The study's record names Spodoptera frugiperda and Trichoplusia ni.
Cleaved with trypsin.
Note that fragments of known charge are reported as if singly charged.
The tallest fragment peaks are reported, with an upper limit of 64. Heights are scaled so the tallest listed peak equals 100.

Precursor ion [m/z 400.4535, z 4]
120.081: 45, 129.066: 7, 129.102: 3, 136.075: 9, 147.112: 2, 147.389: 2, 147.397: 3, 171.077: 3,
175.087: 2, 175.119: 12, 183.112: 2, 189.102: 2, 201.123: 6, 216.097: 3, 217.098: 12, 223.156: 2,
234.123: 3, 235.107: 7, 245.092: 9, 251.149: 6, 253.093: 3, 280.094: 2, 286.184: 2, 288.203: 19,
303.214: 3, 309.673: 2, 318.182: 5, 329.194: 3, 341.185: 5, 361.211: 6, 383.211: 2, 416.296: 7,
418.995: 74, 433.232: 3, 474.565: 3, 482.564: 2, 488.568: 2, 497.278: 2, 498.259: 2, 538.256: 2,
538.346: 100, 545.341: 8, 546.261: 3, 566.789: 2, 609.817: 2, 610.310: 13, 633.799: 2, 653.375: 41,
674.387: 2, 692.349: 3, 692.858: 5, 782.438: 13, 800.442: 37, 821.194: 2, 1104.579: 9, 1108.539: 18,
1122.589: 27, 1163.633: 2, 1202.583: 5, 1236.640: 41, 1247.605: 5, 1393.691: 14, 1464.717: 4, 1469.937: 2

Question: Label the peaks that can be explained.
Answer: 120.081 -> imm(F); 129.102 -> y1-H2O; 136.075 -> imm(Y); 147.112 -> y1; 216.097 -> b2; 286.184 -> y2-NH3; 303.214 -> y2; 416.296 -> y3; 497.278 -> y7²⁺; 545.341 -> y4; 609.817 -> y9-H2O²⁺; 610.310 -> y9-NH3²⁺; 674.387 -> y5; 692.349 -> y10²⁺; 1104.579 -> y8-H2O; 1122.589 -> y8; 1236.640 -> y9

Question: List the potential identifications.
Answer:
#1 TNFNERYEELRK | confident, 99%

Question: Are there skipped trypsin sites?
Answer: The count is 2, after R6 and R11.

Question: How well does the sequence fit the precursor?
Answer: We calculate m/z 400.4535, so the error is 0.0 ppm.

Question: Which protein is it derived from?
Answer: 60S ribosomal protein L7a (LOC118262928, A0A2H1WFE5, Spodoptera frugiperda), residues 226 to 237; it is shared, with other genes numbering 1.